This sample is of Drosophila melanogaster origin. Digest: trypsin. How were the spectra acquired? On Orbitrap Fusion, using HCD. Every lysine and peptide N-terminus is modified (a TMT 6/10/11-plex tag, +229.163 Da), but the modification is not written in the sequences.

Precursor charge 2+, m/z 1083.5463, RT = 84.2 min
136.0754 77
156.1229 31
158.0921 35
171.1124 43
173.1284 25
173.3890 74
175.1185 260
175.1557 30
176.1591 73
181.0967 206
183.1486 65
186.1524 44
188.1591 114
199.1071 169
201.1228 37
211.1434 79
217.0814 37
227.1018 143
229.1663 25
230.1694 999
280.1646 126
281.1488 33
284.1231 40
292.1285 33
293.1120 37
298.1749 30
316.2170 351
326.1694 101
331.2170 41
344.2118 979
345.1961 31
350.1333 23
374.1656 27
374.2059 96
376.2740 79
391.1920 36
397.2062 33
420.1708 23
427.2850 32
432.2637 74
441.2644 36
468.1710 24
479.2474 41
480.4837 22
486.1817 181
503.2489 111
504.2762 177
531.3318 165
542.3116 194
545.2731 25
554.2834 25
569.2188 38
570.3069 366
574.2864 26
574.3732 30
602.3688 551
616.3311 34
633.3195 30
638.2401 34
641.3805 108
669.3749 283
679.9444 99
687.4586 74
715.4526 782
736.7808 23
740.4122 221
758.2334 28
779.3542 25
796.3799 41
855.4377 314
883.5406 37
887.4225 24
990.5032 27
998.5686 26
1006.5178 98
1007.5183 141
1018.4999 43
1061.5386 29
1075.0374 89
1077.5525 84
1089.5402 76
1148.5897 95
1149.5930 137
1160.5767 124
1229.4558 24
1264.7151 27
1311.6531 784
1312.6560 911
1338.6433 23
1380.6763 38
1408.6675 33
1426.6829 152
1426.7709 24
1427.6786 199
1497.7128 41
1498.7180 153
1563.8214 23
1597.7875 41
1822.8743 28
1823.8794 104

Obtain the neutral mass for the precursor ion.
2165.078 Da = 2 × (m/z − 1.00728).

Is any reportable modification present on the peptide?
No modifications to list.

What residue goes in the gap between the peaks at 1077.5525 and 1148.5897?
Observed difference: 71.0372. Matching residue: alanine (A). Residue mass: 71.0371.

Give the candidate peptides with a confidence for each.
NPEVADYAAPIYELSER - confident

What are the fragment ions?
136.08,imm(Y)
158.09,y1-17
171.11,int. VA
173.13,int. LS-28
175.12,y1
183.15,int. PI-28
199.11,int. PE-28
201.12,int. LS
211.14,int. PI
217.08,int. SE
227.10,int. PE
230.17,tag ion
293.11,int. YE
316.22,a1
326.17,int. PEV
344.21,b1
350.13,int. ADY
374.17,y3-17
374.21,int. PIY
391.19,y3
397.21,int. PEVA
441.26,b2
503.25,int. PIYE
504.28,y4
542.31,a3
570.31,b3
616.33,int. PIYEL
633.32,y5
641.38,a4
669.37,b4
740.41,b5
779.35,y6-17
796.38,y6
855.44,b6
990.50,a7
1006.52,y8
1018.50,b7
1061.54,a8
1075.04,prec-17^2
1077.55,y9
1089.54,b8
1148.59,y10
1160.58,b9
1311.65,y11
1312.66,y11+i
1408.67,y12-18
1426.68,y12
1427.68,y12+i
1497.71,y13
1822.87,y16

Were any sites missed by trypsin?
There are none.

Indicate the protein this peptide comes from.
Imaginal disk growth factor 6 (Idgf6, Q23997), residues 263 to 279.